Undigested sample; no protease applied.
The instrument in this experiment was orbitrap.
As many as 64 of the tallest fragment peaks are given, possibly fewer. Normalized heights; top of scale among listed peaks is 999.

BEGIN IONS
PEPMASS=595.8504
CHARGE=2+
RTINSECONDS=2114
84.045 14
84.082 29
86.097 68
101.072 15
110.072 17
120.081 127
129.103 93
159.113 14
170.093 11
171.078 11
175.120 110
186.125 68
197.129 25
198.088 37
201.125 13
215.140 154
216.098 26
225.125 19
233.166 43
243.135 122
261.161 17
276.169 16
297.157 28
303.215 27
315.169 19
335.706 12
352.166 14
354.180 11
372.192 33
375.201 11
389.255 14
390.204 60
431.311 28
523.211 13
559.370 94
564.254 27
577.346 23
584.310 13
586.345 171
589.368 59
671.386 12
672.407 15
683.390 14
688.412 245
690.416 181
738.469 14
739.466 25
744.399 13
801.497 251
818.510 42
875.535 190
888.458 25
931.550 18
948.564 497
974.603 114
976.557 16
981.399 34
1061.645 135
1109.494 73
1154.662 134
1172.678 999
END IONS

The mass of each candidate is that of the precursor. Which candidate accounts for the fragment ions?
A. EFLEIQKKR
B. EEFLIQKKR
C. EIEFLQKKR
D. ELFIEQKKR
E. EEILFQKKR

D, i.e. ELFIEQKKR. The b and y ion matches total 7 for A, 5 for B, 7 for C, 10 for D and 5 for E.

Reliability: firm
Peak labels: 175.120 y1, 303.215 y2, 431.311 y3, 559.370 y4, 688.412 y5, 801.497 y6, 948.564 y7, 1061.645 y8, 243.135 b2, 390.204 b3, 671.386 y5-17, 335.706 y5-18^2+, 225.125 b2-18, 372.192 b3-18, 215.140 a2, 233.166 int LF-28, 261.161 int LF, 84.045 imm. E-18, 84.082 imm. K-17, 86.097 imm. L/I, 101.072 imm. Q, 120.081 imm. F
Another precursor seems to contribute: QSVGKTSLITR, 2+, precursor 595.35. Ions: 216.098 b2, 276.169 y2, 315.169 b3, 389.255 y3, 589.368 y5, 690.416 y6, 818.510 y7, 875.535 y8, 974.603 y9